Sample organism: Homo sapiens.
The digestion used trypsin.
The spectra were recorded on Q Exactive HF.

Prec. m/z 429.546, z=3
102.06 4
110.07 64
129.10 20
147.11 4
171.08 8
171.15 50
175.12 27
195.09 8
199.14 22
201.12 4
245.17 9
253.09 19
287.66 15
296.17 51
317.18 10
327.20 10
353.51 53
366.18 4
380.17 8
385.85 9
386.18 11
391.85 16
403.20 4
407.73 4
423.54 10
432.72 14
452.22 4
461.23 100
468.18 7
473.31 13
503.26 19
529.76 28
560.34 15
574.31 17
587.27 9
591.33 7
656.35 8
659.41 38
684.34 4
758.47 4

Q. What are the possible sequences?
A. LDHGSGEPYRR - 0.99

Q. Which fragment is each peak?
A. y8^2 (461.23) | Imm-H (110.07) | y9^3 (353.51) | y4^2 (296.17) | y9^2 (529.76) | y1 (175.12) | internal DH (253.09) | y4-17 (574.31) | y10^3 (391.85) | y4-17^2 (287.66) | y7^2 (432.72) | parent-18^3 (423.54) | y10^2 (587.27) | internal HG (195.09) | y4 (591.33) | a2 (201.12) | Imm-E (102.06) | b3 (366.18) | y8-18^2 (452.22)